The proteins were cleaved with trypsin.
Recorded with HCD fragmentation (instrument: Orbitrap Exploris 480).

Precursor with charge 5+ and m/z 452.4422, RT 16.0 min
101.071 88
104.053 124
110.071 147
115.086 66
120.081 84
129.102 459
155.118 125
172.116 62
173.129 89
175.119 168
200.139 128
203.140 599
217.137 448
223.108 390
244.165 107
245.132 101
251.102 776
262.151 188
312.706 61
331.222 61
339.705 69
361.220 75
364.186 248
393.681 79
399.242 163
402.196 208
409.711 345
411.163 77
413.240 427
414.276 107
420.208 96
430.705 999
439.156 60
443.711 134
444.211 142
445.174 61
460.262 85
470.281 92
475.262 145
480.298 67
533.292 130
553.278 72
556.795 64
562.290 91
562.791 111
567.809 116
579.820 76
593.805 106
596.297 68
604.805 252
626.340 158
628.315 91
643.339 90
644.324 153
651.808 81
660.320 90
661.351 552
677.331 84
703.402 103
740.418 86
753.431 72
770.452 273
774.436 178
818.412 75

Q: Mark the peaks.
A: imm(Q) at 101.071 | imm(H) at 110.071 | imm(F) at 120.081 | y1 at 175.119 | b2 at 200.139 | y2 at 262.151 | b7^2+ at 339.705 | y3 at 361.220 | b8^2+ at 413.240 | internal GEDH at 439.156 | y4 at 475.262 | b16^3+ at 562.290 | y11-NH3^2+ at 596.297 | y11^2+ at 604.805 | internal PARPGF at 626.340 | y12-NH3^2+ at 660.320 | y7-NH3 at 753.431 | y7 at 770.452

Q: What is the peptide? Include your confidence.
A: KAPARPGFPQGEDHPVVNVSR
Probability: 0.99
Other contenders: -

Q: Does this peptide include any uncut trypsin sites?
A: The count is 1, after K1.

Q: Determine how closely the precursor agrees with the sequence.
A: Since the calculated m/z is 452.4416, the error works out to +1.3 ppm.

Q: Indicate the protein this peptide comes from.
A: Serine/threonine protein kinase (Amuc_0078, B2ULD4), residues 661 to 681.

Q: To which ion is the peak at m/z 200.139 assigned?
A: The signal at m/z 200.139 corresponds to b2, namely the first 2 residues (KA), charge 1+.